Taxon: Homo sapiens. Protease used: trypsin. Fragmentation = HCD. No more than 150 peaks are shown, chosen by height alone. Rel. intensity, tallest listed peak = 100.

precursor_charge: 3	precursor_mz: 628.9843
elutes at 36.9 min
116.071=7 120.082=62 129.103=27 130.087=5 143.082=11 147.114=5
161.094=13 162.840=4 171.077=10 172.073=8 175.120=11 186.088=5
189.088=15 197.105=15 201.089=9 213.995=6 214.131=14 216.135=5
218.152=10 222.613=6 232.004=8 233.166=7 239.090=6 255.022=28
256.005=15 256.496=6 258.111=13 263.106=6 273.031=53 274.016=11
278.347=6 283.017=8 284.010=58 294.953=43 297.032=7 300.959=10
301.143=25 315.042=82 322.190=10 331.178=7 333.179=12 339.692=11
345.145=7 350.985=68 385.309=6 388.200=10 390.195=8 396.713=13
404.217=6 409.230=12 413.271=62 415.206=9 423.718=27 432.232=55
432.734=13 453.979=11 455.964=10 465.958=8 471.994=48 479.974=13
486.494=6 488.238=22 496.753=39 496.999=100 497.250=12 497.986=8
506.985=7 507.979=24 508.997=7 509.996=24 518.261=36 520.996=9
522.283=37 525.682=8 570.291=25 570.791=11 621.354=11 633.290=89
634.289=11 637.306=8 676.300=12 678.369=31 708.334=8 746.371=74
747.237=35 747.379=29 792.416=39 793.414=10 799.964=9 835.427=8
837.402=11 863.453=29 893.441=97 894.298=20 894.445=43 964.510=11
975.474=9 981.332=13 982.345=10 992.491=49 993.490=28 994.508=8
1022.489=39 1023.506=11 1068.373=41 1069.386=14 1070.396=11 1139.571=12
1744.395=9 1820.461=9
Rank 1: GRPPNVGNAEFLDNADAK
Estimated probability: 99%
Modifications: none
Explained intensity: 49%
Protein match: Bromodomain adjacent to zinc finger domain protein 2B (BAZ2B, Q9UIF8)
Residues: 867-884
Species: Homo sapiens
Observed mass: 1883.931 Da
Order not fixed by the main ion series: G1-R2, P3-N5
Peak labels: [(120.08, "immonium F"), (129.10, "y1-H2O"), (130.09, "y1-NH3"), (147.11, "y1"), (172.07, "internal GN"), (186.09, "internal NA"), (197.11, "b2-NH3"), (201.09, "internal AE"), (214.13, "b2"), (218.15, "y2"), (258.11, "internal ADA"), (331.18, "b7-NH3++"), (333.18, "y3"), (339.69, "b7++"), (388.20, "b8-NH3++"), (396.71, "b8++"), (404.22, "y4"), (423.72, "b9-NH3++"), (432.23, "b9++"), (432.73, "b9++ isotope"), (488.24, "b10-NH3++"), (496.75, "b10++"), (497.25, "b10++ isotope"), (518.26, "y5"), (522.28, "b5"), (570.29, "b11++"), (570.79, "b11++ isotope"), (621.35, "b6"), (633.29, "y6"), (634.29, "y6 isotope"), (678.37, "b7"), (746.37, "y7"), (747.38, "y7 isotope"), (792.42, "b8"), (793.41, "b8 isotope"), (863.45, "b9"), (893.44, "y8"), (894.45, "y8 isotope"), (964.51, "a10"), (975.47, "b10-NH3"), (992.49, "b10"), (993.49, "b10 isotope"), (1022.49, "y9"), (1139.57, "b11")]